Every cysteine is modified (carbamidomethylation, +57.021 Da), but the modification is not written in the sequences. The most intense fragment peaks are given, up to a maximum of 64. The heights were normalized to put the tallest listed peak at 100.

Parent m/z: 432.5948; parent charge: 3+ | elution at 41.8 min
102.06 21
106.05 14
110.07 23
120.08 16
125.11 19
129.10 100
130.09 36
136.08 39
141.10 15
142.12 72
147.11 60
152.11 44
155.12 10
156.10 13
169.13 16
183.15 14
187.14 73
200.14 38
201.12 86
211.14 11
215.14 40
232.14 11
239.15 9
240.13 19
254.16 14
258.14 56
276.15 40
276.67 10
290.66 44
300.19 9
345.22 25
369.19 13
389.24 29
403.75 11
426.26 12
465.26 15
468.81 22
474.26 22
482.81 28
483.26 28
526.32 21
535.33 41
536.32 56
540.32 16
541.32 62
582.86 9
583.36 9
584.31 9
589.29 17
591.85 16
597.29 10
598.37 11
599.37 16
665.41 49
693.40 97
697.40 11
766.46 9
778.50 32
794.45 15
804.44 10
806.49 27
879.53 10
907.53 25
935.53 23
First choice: LTPRAASPIIEK
Est. probability: 99%
Competing matches: none found
Molecular formula: C58H102N16O17
Calculated monoisotopic mass: 1294.7609 Da
Precursor mass error: +1.3 ppm
Intensity explained: 35%
Bond coverage: 7 of 11
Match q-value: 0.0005
From protein: Large ribosomal subunit protein uL22 (rplV, P42060)
Protein's organism: Bacillus subtilis
Peak annotations: y1 +K = 147.11; y2 +E = 276.15; y3 +I = 389.24; y5 +PI = 599.37; y5++ = 300.19; y10++ = 541.32; y11++ +T = 591.85; b2 +LT = 215.14; b7 = 697.40; b8 +P = 794.45; b9 +I = 907.53; y1-H2O = 129.10; y1-NH3 = 130.09; y2-H2O = 258.14; a2 = 187.14; a8 = 766.46; a9 = 879.53; immonium E = 102.06

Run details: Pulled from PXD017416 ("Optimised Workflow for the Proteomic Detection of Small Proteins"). Sample source (organism): Bacillus subtilis subsp. subtilis str. 168. Proteins were digested with trypsin. The fragmentation method was HCD.